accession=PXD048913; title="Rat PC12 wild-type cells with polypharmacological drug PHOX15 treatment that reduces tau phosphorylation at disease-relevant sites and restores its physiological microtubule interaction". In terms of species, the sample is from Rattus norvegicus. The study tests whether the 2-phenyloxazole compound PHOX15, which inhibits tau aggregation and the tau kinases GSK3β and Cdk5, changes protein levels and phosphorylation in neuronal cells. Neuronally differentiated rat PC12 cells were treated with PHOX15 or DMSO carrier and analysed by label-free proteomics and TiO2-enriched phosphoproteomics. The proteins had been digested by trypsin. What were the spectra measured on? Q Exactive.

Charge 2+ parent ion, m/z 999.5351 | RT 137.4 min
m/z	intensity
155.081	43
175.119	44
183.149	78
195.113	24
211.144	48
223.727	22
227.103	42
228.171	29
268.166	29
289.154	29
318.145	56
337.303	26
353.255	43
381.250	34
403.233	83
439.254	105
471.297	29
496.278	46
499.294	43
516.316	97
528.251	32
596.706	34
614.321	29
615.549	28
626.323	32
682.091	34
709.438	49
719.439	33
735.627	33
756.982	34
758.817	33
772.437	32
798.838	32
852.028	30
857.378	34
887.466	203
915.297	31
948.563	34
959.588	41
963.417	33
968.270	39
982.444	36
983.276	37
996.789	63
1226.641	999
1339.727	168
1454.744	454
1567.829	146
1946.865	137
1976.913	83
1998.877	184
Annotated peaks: 175.119 (y(1)) | 887.466 (y(7)) | 1226.641 (y(10)) | 1339.727 (y(11)) | 1454.744 (y(12)) | 1567.829 (y(13)) | 318.145 (b(3)) | 626.323 (y(5)-NH3) | 155.081 (int. GP) | 183.149 (int. PL-CO) | 211.144 (int. PL) | 227.103 (int. PE) | 268.166 (int. GPL) | 381.250 (int. GPLL) | 439.254 (int. PLLD)
Assignment: YGPLLDLPELPFPELER
Match probability: 90%
Modified residues: none
Molecular formula: C95H144N20O27
Mass error: +2.3 ppm
Explained intensity: 60%
Bonds covered: 7 of 16
Residues the ladder does not order: Y1-P3, P8-L10, P11-E16